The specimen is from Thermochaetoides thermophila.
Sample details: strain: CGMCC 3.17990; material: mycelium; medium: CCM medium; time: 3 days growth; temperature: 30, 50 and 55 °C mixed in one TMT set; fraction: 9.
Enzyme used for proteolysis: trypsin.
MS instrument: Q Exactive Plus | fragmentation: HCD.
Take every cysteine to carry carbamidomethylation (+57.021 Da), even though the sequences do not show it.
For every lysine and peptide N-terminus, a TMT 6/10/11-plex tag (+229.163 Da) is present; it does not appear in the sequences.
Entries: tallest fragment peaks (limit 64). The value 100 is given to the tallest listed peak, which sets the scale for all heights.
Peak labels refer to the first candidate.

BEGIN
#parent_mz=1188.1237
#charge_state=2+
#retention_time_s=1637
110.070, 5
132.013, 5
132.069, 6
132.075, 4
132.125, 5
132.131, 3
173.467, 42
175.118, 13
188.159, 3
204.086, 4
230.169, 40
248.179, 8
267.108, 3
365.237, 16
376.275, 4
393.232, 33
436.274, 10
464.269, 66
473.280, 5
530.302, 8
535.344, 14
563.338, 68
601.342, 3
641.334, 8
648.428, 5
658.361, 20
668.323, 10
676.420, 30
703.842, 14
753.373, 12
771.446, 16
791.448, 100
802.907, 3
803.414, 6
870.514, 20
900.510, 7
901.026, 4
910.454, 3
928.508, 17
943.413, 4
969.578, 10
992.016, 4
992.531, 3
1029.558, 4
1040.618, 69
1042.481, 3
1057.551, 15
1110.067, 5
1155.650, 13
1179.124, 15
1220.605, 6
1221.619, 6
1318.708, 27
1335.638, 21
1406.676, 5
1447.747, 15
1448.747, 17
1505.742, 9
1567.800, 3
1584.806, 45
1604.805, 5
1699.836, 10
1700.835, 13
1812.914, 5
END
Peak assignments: {"175.12": "y_1", "473.28": "y_5", "530.30": "y_6", "601.34": "y_7", "658.36": "y_8", "771.45": "y_9", "870.51": "y_10", "969.58": "y_11", "1040.62": "y_12", "1155.65": "y_13", "1318.71": "y_14", "1447.75": "y_15", "1584.81": "y_16", "1699.84": "y_17", "1812.91": "y_18", "992.02": "y_20^2", "393.23": "b_1", "464.27": "b_2", "563.34": "b_3", "676.42": "b_4", "791.45": "b_5", "928.51": "b_6", "1057.55": "b_7", "1220.61": "b_8", "1335.64": "b_9", "1406.68": "b_10", "703.84": "b_10^2", "1505.74": "b_11", "753.37": "b_11^2", "1604.81": "b_12", "802.91": "b_12^2", "641.33": "y_8-17", "365.24": "a_1", "436.27": "a_2", "535.34": "a_3", "648.43": "a_4", "900.51": "a_6", "1029.56": "a_7", "1179.12": "precursor-18^2", "267.11": "int HE", "110.07": "H immonium", "230.17": "cleaved tag", "803.41": "b_12^2 iso1", "1221.62": "b_8 iso1", "1448.75": "y_15 iso1", "1700.84": "y_17 iso1"}
Peptide matches:
1. YAVIDHEYDAVVIGAGGAGLR (99%)
PTMs: only the fixed ones
Theoretical neutral mass: 2374.2484 Da
Share of listed intensity explained: 88%
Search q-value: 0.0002
Protein: Succinate dehydrogenase [ubiquinone] flavoprotein subunit, mitochondrial (CTHT_0057970, G0SCP6)
Neutral mass: 2374.233 Da